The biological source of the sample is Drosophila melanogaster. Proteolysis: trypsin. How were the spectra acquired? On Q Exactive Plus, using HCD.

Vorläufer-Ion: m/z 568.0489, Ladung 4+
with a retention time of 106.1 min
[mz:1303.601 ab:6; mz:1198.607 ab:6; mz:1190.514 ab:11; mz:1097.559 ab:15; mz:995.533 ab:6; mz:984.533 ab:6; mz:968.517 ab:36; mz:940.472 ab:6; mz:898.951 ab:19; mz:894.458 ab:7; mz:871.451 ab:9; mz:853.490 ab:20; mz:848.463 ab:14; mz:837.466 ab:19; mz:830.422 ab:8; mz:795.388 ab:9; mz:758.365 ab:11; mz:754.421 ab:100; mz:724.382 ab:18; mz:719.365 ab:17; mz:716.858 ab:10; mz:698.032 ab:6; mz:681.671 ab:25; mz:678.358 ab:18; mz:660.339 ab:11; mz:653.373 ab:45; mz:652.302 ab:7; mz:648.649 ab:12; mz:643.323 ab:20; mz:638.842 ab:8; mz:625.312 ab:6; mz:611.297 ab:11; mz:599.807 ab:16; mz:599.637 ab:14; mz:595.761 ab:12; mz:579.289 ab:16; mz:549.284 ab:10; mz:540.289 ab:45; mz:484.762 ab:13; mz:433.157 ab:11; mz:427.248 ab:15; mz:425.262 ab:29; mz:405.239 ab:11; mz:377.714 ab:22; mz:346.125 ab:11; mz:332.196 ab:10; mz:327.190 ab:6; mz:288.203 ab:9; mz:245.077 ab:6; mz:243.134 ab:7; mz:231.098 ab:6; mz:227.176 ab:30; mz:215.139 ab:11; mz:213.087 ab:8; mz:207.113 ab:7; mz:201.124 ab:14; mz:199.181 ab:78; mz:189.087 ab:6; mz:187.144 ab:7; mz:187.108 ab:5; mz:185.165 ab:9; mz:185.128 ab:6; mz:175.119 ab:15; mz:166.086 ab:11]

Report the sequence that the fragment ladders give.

With a charge of 4+, the precursor at m/z 568.0489 amounts to 2268.166 Da as a neutral molecule.

The y-ion series, read from the C-terminus, with a start of 19.018 (water plus a proton):
y1 175.119: +156.101 = R
y2 288.203: +113.084 = L/I
y3 425.262: +137.059 = H
y4 540.289: +115.027 = D
y5 653.373: +113.084 = L/I
y6 754.421: +101.048 = T
y7 853.490: +99.069 = V
y8 968.517: +115.027 = D
y9 1097.559: +129.042 = E
y10 1198.607: +101.048 = T
What remains between the final y ion and the whole peptide (MH+)? 1070.57 = a gap that this step does not resolve

Reading the b ions from the N-terminus, with a proton (1.007) as the start:
b2 227.176: +226.169 = perhaps L/I + L/I
b? 724.382: +497.206 = a gap that this step does not resolve
b? 837.466: +113.084 = L/I
b? 984.533: +147.067 = F

Between the cleavages of b 984.533 and y 1198.607, by the precursor mass: 87.04 = S

Together the steps give [226.169 Da][497.206 Da]LFSTEDVTLDHLR, with each open stretch written as its mass. I and L are not distinguished.

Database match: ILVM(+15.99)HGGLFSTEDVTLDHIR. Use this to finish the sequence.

226.169: IL, 226.168 by calculation
497.206: VM(+15.99)HGG, 497.206 by calculation
The peptide's calculated mass is 2268.157 Da.

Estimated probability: 0.99
Fragment ions: y1 = 175.119 | internal-TL-CO = 187.144 | internal-ST = 189.087 | a2 = 199.181 | internal-VT = 201.124 | internal-TE-H2O = 213.087 | internal-TL = 215.139 | b2 = 227.176 | internal-TE = 231.098 | internal-ED = 245.077 | y2 = 288.203 | y5 2+ = 327.190 | internal-TED = 346.125 | y6 2+ = 377.714 | y3 = 425.262 | y7 2+ = 427.248 | internal-STED = 433.157 | y8 2+ = 484.762 | y4 = 540.289 | y9 2+ = 549.284 | y16 3+ = 599.637 | y10 2+ = 599.807 | y11 2+ = 643.323 | y17 3+ = 648.649 | y5 = 653.373 | y18 3+ = 681.671 | y12 2+ = 716.858 | y19 3+ = 719.365 | b7 = 724.382 | y6 = 754.421 | y15 2+ = 830.422 | b8 = 837.466 | y7 = 853.490 | y16 2+ = 898.951 | y8 = 968.517 | b9 = 984.533 | y9 = 1097.559 | y10 = 1198.607